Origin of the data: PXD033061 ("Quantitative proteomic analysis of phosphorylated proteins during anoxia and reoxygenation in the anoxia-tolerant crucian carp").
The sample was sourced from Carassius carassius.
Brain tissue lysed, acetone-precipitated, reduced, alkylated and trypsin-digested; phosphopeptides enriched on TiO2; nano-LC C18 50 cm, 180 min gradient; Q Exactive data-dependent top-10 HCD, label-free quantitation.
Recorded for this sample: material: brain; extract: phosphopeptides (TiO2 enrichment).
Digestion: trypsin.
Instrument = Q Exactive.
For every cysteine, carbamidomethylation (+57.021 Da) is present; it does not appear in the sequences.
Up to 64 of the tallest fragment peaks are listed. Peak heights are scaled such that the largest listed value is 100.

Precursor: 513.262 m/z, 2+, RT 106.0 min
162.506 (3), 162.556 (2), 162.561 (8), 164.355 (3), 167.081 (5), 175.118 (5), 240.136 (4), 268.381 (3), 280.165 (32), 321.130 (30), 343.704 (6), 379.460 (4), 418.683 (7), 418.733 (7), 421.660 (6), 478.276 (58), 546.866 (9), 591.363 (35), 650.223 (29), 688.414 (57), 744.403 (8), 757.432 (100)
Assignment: GIS[Phospho]PIVFGR - very strong
Modifications: phosphorylation on S3
Calculated monoisotopic mass: 1024.5107 Da
Backbone bonds with an ion: 4 of 8
Order taken from the database: G1-S3, V6-G8
Interpreted peaks: 175.118 y1, 240.136 b3-H3PO4, 478.276 y4, 591.363 y5, 688.414 y6, 757.432 y7-H3PO4